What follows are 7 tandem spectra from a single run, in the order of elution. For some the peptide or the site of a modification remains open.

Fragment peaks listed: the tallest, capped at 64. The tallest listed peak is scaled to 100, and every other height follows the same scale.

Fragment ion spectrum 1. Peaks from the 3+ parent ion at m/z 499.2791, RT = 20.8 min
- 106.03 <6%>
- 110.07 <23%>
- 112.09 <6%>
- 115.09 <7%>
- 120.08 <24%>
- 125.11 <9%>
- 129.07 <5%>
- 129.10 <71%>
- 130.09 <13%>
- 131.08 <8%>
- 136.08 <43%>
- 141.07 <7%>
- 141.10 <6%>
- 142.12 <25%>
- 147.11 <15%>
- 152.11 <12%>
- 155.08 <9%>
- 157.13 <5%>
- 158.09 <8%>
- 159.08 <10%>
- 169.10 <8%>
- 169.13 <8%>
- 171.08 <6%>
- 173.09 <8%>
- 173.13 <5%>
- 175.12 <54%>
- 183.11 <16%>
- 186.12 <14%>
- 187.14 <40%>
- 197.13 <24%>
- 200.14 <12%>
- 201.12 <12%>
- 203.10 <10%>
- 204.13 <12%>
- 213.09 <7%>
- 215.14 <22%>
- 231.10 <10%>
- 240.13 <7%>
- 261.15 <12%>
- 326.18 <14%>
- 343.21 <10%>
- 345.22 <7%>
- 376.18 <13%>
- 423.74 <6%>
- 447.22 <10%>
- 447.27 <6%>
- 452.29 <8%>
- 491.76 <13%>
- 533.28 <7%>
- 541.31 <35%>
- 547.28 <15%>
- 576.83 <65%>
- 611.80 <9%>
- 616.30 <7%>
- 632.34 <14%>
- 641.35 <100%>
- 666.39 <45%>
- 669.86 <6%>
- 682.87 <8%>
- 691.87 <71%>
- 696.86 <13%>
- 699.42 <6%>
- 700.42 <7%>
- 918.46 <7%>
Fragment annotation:
175.12	y1+ +R
343.21	y3+ +PA
666.39	y6+ +PP(+15.99)I
541.31	y10++
576.83	y11++ +A
641.35	y12++ +E
691.87	y13++ +T
215.14	b2+ +LT
158.09	y1-NH3+
326.18	y3-NH3+
632.34	y12-H2O++
682.87	y13-H2O++
197.13	b2-H2O+
187.14	a2+
131.08	internal AS-CO
141.07	internal AS-H2O
141.10	internal PA-CO
155.08	internal TA-H2O
159.08	internal AS
169.10	internal PA
173.09	internal TA
203.10	internal TE-CO
213.09	internal TE-H2O
231.10	internal TE
112.09	imm R-NH3
Candidate: LTEASTARPP(+15.99)IPAR - 35%; LTEASTARP(+15.99)PIPAR - 35%; anything else - 30%
The peaks do not settle the modification site.

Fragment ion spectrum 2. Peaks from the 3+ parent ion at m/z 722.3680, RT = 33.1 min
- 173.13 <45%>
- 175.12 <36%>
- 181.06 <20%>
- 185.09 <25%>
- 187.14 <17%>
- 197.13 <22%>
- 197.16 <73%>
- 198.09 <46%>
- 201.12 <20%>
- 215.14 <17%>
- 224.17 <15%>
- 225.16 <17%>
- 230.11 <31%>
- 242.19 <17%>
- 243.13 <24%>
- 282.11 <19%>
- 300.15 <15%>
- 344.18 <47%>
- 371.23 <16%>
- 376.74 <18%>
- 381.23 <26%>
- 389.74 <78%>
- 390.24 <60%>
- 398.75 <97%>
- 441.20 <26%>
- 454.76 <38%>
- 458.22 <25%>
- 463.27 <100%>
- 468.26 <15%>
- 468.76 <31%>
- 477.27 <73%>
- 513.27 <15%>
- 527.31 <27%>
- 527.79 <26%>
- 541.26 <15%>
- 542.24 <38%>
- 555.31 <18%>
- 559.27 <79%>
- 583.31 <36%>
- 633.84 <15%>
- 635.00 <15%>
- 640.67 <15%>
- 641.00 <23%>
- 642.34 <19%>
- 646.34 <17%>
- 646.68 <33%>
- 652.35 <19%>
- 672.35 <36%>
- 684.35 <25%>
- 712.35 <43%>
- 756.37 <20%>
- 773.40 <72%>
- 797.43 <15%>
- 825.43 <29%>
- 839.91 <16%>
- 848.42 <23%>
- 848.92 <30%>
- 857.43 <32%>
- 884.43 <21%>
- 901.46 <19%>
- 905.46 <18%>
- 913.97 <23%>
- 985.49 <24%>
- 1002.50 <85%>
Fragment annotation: no ion series assigned
Candidate: not identified

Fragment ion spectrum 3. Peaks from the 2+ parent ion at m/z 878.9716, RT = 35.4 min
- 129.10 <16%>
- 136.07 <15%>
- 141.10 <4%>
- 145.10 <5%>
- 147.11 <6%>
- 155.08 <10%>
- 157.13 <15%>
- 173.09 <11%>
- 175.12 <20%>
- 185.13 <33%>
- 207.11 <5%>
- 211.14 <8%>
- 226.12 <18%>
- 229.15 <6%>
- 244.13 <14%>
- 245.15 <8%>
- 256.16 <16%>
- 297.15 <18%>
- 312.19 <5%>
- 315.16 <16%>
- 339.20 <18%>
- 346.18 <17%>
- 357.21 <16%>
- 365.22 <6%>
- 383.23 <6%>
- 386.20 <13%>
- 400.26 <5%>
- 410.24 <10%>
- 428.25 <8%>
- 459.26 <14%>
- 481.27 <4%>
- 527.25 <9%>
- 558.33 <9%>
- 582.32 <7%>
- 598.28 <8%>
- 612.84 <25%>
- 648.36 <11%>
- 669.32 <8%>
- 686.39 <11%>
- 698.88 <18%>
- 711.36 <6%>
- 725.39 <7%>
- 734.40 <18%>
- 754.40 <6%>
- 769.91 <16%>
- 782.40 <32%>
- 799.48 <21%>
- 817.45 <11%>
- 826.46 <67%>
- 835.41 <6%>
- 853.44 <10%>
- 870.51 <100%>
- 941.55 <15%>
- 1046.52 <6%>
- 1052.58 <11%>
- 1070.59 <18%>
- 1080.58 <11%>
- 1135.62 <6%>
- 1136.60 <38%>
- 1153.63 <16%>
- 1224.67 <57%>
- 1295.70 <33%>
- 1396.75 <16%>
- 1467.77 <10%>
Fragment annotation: no ion series assigned
Candidate: not identified

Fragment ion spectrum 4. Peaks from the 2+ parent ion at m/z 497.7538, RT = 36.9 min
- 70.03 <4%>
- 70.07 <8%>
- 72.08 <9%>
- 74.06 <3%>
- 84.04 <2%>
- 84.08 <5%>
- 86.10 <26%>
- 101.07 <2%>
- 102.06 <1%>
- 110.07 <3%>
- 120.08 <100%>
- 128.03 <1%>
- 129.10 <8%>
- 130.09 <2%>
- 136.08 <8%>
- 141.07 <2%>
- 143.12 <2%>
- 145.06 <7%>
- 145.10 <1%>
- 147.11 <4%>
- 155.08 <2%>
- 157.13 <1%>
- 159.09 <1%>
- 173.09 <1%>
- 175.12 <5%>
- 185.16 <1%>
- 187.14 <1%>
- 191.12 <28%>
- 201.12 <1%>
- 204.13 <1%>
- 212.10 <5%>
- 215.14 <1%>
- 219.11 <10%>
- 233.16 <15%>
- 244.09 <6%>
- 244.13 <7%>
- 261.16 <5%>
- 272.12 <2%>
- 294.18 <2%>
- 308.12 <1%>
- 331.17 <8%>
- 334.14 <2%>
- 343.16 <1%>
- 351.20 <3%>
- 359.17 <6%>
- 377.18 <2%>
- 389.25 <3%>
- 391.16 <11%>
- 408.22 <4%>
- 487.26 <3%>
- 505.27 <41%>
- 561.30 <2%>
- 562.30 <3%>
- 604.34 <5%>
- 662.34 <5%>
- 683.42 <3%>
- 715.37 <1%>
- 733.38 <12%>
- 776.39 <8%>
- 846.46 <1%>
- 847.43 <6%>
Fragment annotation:
147.11	y1+ +K
294.18	y2+ +F
351.20	y3+ +G
408.22	y4+ +G
505.27	y5+ +P
604.34	y6+ +V
776.39	y7+ +D(+57.02)
847.43	y8+ +A
219.11	b2+ +FA
391.16	b3+ +D(+57.02)
129.10	y1-H2O+
130.09	y1-NH3+
191.12	a2+
155.08	internal PG
212.10	internal PGG
244.09	internal AD(+57.02)
244.13	internal D(+57.02)V-CO
272.12	internal D(+57.02)V
343.16	internal AD(+57.02)V
359.17	internal PGGF
70.07	imm P
72.08	imm V
84.08	imm K-NH3
120.08	imm F
Candidate: FAD(+57.02)VPGGFK - 90%
Explained intensity: 66% | Source protein: Protein fucoxanthin chlorophyll a/c protein (PTTT1_LOCUS50574, A0A8J9X892)

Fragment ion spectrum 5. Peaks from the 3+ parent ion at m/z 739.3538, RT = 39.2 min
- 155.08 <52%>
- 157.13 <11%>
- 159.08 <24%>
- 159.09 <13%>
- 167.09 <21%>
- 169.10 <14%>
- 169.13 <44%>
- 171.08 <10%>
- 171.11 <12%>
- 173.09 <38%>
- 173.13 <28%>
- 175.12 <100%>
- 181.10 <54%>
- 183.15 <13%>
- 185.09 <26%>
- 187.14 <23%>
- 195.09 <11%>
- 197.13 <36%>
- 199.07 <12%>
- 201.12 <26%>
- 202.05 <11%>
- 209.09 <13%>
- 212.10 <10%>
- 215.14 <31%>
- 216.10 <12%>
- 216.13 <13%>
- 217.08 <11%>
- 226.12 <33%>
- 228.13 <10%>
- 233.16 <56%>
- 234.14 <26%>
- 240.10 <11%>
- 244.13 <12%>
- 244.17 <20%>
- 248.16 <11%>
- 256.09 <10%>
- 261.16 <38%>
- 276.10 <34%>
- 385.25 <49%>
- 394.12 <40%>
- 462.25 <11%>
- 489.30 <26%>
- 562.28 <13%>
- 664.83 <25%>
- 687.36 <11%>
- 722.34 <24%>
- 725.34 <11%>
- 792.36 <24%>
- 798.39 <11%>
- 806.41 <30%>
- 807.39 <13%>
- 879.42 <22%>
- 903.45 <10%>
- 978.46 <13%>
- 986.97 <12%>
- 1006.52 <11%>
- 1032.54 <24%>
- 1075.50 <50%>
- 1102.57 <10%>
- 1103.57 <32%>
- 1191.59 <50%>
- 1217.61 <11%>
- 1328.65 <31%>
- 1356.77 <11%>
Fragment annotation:
175.12	y1+ +R
385.25	y3+ +PL
1006.52	y8+
1191.59	y10+ +GQ
1328.65	y11+ +H
664.83	y11++
986.97	y18++
173.09	b2+ +AT
244.13	b3+ +A
978.46	y18-NH3++
155.08	b2-H2O+
226.12	b3-H2O+
216.13	a3+
Candidate: ATATDNGGSIHGQNSC(+57.02)FLPLR - 90%
Explained intensity: 29% | Source protein: Rubisco accumulation factor 1 C-terminal domain-containing protein (PTTT1_LOCUS26160, A0A8J9S6F2)

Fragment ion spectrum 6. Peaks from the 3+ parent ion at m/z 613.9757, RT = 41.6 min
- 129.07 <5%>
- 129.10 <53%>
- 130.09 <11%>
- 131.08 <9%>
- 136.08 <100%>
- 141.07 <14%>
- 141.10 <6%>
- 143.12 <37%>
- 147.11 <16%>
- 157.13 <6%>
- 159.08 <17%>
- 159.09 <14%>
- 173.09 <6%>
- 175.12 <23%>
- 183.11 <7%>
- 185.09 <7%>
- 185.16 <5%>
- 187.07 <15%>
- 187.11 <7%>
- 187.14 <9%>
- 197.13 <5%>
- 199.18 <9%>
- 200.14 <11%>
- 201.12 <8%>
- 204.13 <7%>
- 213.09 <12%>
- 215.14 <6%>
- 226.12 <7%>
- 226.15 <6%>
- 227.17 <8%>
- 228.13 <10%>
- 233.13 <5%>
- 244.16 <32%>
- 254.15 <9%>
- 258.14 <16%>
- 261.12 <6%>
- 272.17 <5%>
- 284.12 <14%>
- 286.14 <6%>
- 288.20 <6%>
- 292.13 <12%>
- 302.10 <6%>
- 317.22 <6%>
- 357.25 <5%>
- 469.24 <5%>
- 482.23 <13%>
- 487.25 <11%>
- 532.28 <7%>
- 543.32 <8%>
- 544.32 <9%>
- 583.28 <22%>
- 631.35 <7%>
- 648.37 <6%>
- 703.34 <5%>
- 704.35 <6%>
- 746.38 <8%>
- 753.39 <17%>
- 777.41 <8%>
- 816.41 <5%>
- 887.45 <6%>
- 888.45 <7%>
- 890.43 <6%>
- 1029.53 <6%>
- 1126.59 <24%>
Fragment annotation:
175.12	y1+ +R
482.23	y4+ +GSY
583.28	y5+ +T
753.39	y7+ +GL
1029.53	y9+ +YL
1126.59	y10+ +P
187.07	b2+ +AD
302.10	b3+ +D
159.08	a2+
284.12	internal PDA
136.08	imm Y
Candidate: ADDPDAKPYLGLTGSYR at M+1 - 90%
Explained intensity: 33% | Source protein: peptidylprolyl isomerase (PHATRDRAFT_bd1648, B7S404)

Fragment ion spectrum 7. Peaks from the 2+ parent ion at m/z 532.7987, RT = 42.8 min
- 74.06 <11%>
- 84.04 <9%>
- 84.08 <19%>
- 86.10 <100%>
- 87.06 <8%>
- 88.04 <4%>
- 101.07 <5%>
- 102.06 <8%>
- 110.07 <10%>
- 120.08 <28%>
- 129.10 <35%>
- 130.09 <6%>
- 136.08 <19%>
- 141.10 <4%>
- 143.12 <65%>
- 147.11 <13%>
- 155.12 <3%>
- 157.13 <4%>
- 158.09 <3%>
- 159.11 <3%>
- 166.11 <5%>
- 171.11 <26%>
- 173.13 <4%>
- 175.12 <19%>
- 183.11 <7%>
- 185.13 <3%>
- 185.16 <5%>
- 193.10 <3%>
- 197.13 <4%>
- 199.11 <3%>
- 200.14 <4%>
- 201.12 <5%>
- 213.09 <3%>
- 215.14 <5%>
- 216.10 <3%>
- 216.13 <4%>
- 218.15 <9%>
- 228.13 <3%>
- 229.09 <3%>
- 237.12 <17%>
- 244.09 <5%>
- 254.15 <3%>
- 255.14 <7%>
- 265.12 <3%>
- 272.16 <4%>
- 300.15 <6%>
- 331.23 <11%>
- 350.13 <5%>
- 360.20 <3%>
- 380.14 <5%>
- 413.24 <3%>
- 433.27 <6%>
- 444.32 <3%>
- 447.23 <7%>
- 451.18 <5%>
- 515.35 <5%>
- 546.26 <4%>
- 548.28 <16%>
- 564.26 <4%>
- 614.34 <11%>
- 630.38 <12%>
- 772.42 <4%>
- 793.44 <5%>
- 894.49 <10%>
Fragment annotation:
147.11	y1+ +K
218.15	y2+ +A
331.23	y3+ +L
444.32	y4+ +L
515.35	y5+ +A
630.38	y6+ +D
793.44	y7+ +Y
894.49	y8+ +T
171.11	b2+ +AV
272.16	b3+ +T
129.10	y1-H2O+
130.09	y1-NH3+
200.14	y2-H2O+
201.12	y2-NH3+
254.15	b3-H2O+
143.12	a2+
157.13	internal AL-CO
185.13	internal AL
237.12	internal TY-CO
265.12	internal TY
300.15	internal DAL
350.13	internal YDA
380.14	internal TYD
451.18	internal TYDA
74.06	imm T
84.08	imm K-NH3
86.10	imm L/I
88.04	imm D
136.08	imm Y
Candidate: AVTYDALLAK - 90%
Explained intensity: 65% | Source protein: acetate--CoA ligase (PTTT1_LOCUS20849, A0A8J9T2G7)

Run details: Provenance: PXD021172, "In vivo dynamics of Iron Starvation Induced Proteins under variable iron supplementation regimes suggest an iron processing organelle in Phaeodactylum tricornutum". Sample origin: Phaeodactylum tricornutum. Conditions of this sample: material: cells. Digestion: trypsin. The instrument used was Q Exactive Plus.